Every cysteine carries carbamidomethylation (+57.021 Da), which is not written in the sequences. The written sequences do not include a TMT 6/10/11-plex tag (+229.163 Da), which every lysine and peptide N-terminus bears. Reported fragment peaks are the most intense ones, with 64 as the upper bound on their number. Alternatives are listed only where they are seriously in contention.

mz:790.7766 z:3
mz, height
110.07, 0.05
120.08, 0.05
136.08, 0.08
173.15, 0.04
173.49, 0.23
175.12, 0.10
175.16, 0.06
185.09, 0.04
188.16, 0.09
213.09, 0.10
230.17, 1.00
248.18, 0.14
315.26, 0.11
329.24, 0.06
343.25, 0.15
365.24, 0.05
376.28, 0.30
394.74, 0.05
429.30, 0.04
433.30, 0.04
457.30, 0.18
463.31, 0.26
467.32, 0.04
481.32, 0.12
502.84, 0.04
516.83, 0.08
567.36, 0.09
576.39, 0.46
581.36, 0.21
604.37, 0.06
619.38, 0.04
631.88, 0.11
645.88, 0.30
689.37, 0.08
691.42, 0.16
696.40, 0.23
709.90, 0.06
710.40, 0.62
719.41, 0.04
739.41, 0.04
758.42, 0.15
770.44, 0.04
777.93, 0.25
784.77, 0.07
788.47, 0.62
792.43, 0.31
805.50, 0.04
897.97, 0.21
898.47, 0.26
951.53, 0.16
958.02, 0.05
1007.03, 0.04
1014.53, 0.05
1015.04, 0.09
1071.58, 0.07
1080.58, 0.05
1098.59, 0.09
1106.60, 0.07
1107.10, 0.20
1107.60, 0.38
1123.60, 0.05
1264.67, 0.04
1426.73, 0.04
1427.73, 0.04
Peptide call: LNFKAEEEYPDLSK
Conf.: almost certain, 99%
Modifications: only the fixed ones
Monoisotopic mass: 2369.3087 Da
Matched intensity: 63%
Bond coverage: 13 of 13
Source protein: Creatine kinase M-type (CKM, Q5XLD3)
Observed mass: 2369.308 Da
What each peak is: y1 (376.28); y2 (463.31); y3 (576.39); y4 (691.42); y5 (788.47); y5^2 (394.74); y6 (951.53); y7 (1080.58); y13^2 (1014.53); b1 (343.25); b2 (457.30); b3 (604.37); b4^2 (481.32); b5^2 (516.83); b6^2 (581.36); b7^2 (645.88); b8^2 (710.40); b11^2 (897.97); a1 (315.26); a2 (429.30); parent-18^3 (784.77); int. PD-28 (185.09); int. PD (213.09); int. NFK (619.38); imm(F) (120.08); imm(Y) (136.08); whole tag (230.17); b11^2 isotope (898.47); y13^2 isotope (1015.04)

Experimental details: Sample origin: Sus scrofa domesticus. Experimental condition: strain: Large White; material: myocardial tissue. For digestion, trypsin was used. Fragmentation: HCD; instrument: Orbitrap Fusion.